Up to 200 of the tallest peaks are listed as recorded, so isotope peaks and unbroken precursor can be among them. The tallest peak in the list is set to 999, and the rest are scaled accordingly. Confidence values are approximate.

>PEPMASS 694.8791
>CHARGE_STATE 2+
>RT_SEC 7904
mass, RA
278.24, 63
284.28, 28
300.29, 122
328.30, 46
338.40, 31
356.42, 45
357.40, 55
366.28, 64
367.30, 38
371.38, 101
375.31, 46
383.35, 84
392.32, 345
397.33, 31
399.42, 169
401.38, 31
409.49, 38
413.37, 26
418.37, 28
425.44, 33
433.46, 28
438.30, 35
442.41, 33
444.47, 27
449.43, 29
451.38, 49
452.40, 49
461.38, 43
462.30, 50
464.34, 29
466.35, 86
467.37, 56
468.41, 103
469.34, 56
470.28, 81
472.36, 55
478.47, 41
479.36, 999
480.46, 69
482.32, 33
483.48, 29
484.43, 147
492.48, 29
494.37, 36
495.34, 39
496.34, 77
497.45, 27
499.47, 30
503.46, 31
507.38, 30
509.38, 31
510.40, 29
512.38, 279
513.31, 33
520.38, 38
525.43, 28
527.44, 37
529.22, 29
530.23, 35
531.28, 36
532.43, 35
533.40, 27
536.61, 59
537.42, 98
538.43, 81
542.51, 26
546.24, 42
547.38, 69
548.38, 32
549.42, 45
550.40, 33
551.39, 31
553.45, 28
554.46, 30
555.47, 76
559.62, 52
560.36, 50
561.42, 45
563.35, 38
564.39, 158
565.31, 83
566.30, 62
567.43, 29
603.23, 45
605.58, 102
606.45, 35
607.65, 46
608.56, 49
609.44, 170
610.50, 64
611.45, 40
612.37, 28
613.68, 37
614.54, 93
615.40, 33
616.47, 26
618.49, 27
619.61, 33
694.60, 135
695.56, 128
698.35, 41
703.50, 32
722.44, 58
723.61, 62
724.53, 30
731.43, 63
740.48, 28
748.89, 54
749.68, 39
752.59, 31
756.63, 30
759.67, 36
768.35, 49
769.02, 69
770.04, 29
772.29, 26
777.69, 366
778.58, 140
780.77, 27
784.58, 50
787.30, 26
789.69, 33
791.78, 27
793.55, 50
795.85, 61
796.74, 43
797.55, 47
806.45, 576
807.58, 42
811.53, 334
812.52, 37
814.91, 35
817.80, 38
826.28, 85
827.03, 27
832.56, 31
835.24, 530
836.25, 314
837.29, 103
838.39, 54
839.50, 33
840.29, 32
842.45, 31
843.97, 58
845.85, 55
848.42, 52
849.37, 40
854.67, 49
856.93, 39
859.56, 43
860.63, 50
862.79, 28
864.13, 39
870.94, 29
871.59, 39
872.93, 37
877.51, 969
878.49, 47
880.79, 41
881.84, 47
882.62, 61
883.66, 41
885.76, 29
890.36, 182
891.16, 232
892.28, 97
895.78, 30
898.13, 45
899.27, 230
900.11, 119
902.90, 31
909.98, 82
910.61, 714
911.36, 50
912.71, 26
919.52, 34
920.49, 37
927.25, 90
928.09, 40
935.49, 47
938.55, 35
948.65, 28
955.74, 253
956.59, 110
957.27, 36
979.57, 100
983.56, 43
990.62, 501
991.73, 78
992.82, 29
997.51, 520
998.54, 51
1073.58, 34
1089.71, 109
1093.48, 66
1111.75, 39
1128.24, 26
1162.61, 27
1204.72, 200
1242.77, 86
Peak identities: 278.24 -> y2 | 392.32 -> y3 | 479.36 -> y4 | 806.45 -> y7 | 877.51 -> y8 | 990.62 -> y9 | 1089.71 -> y10 | 1204.72 -> y11 | 300.29 -> b3 | 399.42 -> b4 | 512.38 -> b5 | 811.53 -> b8 | 910.61 -> b9 | 997.51 -> b10 | 1111.75 -> b11 | 1242.77 -> b12 | 859.56 -> y8-18 | 494.37 -> b5-18 | 793.55 -> b8-18 | 979.57 -> b10-18 | 371.38 -> a4 | 484.43 -> a5 | 480.46 -> y4 iso1 | 513.31 -> b5 iso1 | 807.58 -> y7 iso1 | 812.52 -> b8 iso1 | 878.49 -> y8 iso1 | 991.73 -> y9 iso1 | 998.54 -> b10 iso1
Sequence: ALDVLADLVSNMK
P(correct): 99%
Matched intensity: 41%; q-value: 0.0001; Protein: Peptidase M16 (B9G79_11095, A0A1Z3N9H7); Residues: 101-113

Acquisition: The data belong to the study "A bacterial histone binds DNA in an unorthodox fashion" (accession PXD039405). The study tests whether the histone-fold protein Bd0055 is an abundant chromatin component in the predatory bacterium Bdellovibrio bacteriovorus. Label-free proteomics was done on whole cell extracts of attack-phase cells and on sucrose-gradient fractions (soluble top fraction versus nucleoid fraction) to measure protein abundance and nucleoid enrichment. This deposit holds whole cell extract runs and top-fraction runs, each in duplicate. The sample: organism: Bdellovibrio bacteriovorus; material: cells; extract: sucrose gradient top fraction (soluble cytosolic proteins); method: LTQ Orbitrap Velos, CID, 120 min stepped gradient. Digestion enzyme: trypsin. For these spectra the fragmentation method was CID. Fragment tolerance: 0.5 m/z.